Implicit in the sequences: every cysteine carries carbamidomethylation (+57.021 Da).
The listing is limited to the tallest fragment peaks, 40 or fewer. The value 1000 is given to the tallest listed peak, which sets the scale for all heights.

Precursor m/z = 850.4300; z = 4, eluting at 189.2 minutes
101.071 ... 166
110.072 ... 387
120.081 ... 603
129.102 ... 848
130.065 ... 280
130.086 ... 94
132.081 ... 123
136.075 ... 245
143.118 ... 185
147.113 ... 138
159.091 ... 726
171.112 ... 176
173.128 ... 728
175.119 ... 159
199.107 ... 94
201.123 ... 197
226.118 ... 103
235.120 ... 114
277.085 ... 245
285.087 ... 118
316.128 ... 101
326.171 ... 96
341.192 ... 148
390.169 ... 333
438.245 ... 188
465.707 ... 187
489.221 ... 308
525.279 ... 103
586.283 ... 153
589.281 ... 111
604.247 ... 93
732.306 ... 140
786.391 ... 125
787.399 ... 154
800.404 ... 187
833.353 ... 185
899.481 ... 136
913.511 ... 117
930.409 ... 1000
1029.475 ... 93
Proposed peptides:
1. M(ox)ELKPTAPPIFTGRPFVVAWDVPTQDCGPR, 90%
Elemental formula: C154H236N40O43S2; Calculated monoisotopic mass: 3397.6951 Da; Precursor error: -1.2 ppm; Share of listed intensity explained: 51%; From protein: Hyaluronidase-2 (HYAL2, Q12891); Location: 21-50; Taxon: Homo sapiens; Residues the ladder does not order: M1-E2, K4-A7, P8-D21, C27-P29
What each peak is:
101.071 ... 166 (Q immonium)
110.072 ... 387 (unassigned)
120.081 ... 603 (F immonium)
129.102 ... 848 (unassigned)
130.065 ... 280 (unassigned)
130.086 ... 94 (unassigned)
132.081 ... 123 (unassigned)
136.075 ... 245 (unassigned)
143.118 ... 185 (internal-VA-CO)
147.113 ... 138 (unassigned)
159.091 ... 726 (W immonium)
171.112 ... 176 (internal-VA)
173.128 ... 728 (unassigned)
175.119 ... 159 (y1+)
199.107 ... 94 (internal-PT)
201.123 ... 197 (unassigned)
226.118 ... 103 (unassigned)
235.120 ... 114 (unassigned)
277.085 ... 245 (b2+)
285.087 ... 118 (unassigned)
316.128 ... 101 (unassigned)
326.171 ... 96 (b3-CH4SO+)
341.192 ... 148 (unassigned)
390.169 ... 333 (b3+)
438.245 ... 188 (unassigned)
465.707 ... 187 (y8++)
489.221 ... 308 (y4+)
525.279 ... 103 (unassigned)
586.283 ... 153 (unassigned)
589.281 ... 111 (unassigned)
604.247 ... 93 (y5+)
732.306 ... 140 (y6+)
786.391 ... 125 (unassigned)
787.399 ... 154 (b7+)
800.404 ... 187 (unassigned)
833.353 ... 185 (y7+)
899.481 ... 136 (unassigned)
913.511 ... 117 (unassigned)
930.409 ... 1000 (y8+)
1029.475 ... 93 (y9+)

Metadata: Sample: Homo sapiens. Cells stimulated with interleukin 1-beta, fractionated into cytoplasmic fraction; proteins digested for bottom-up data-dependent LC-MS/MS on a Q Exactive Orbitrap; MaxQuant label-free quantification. Fragmentation = HCD.